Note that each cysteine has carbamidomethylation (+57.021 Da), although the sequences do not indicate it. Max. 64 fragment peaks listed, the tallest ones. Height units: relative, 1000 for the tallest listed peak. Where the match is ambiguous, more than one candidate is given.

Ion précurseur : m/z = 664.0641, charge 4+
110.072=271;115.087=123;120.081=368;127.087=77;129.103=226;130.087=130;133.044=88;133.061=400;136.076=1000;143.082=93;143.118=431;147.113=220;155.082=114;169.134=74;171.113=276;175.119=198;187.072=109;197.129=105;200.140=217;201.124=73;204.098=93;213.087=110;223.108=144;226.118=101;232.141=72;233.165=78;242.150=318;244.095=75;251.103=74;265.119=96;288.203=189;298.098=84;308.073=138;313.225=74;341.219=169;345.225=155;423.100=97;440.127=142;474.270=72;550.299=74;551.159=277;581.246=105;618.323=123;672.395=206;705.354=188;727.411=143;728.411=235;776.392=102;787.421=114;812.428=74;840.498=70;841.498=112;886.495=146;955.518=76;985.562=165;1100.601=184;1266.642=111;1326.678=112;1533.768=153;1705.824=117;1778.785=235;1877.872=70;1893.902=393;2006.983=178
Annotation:
175.119  y1+ +R
232.141  y2+ +G
345.225  y3+ +L
474.270  y4+ +E
618.323  y6+ +GS
705.354  y7+ +S
776.392  y8+ +A
1533.768  y14+
1705.824  y16+ +GD
1893.902  y18+ +ST
2006.983  y19+ +L
251.103  b2+ +YS
1778.785  b15+
1877.872  b16+ +V
223.108  a2+
110.072  immonium H
133.044  immonium C(cam)
136.076  immonium Y
Likeliest peptide: YSVCHLSTGDMLREEVASGSELGR, 0.99
PTMs: only the fixed ones
Formula: C109H177N33O40S2
Calculated mass: 2652.2272 Da
Intensity explained: 34%
Source protein: Adenylate kinase (LOC118272363, A0A2H1WLV9)
Organism: Spodoptera frugiperda
Precursor neutral mass: 2652.227 Da
Order not fixed by the main ion series: Y1-S2, V3-H5, S7-T8, G9-D10, M11-E15, G19-S20

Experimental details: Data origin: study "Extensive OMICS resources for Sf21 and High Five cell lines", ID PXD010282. The study covers Spodoptera frugiperda and Trichoplusia ni. The sample: strain: Sf21; material: cells; extract: tryptic peptides, high pH reversed-phase prefractionated; method: MaxQuant Andromeda peak list, HCD FTMS. Cleaved with trypsin. Fragments with a clear isotope pattern were recalculated as singly charged ions.